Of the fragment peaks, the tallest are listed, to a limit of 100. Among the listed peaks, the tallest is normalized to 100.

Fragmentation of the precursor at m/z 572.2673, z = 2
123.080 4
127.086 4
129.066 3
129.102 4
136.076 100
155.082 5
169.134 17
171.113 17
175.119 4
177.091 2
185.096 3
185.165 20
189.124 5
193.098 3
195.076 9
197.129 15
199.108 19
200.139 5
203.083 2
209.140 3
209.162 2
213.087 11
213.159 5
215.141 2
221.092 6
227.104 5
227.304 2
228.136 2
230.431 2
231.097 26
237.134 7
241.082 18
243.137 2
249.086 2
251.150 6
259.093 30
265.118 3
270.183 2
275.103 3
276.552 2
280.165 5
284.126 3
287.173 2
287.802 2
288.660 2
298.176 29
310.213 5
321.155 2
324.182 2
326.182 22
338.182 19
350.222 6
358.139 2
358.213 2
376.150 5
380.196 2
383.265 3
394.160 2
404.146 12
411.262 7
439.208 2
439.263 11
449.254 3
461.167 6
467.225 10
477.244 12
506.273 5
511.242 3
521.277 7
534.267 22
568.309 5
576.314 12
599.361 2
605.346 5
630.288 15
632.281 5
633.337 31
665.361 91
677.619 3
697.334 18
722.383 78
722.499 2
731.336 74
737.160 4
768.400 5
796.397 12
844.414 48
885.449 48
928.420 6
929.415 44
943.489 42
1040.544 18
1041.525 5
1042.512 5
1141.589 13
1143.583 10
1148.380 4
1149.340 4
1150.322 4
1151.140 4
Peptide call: EEYGPELHVA
Probability correct: 99%
Calculated monoisotopic mass: 1142.5244 Da
Error: -3.8 ppm
Species: Homo sapiens
Neutral mass: 1142.520 Da
Stretches of unproven order: V9-A10
Identified fragments: {"immonium Y": 136.08, "y2-H2O": 171.11, "y2": 189.12, "a2": 231.10, "b2-H2O": 241.08, "b2": 259.09, "internal-GPE": 284.13, "y6-H2O²⁺": 324.18, "y3": 326.18, "internal-LHV": 350.22, "internal-ELH": 380.20, "a3": 394.16, "b3-H2O": 404.15, "y4": 439.26, "b4-H2O": 461.17, "internal-PELH": 477.24, "y5": 568.31, "internal-PELHV": 576.31, "y6": 665.36, "y7": 722.38, "y8": 885.45}

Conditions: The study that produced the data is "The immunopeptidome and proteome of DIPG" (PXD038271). The sample under study is from Homo sapiens. Protease treatment was omitted before the peptides were measured.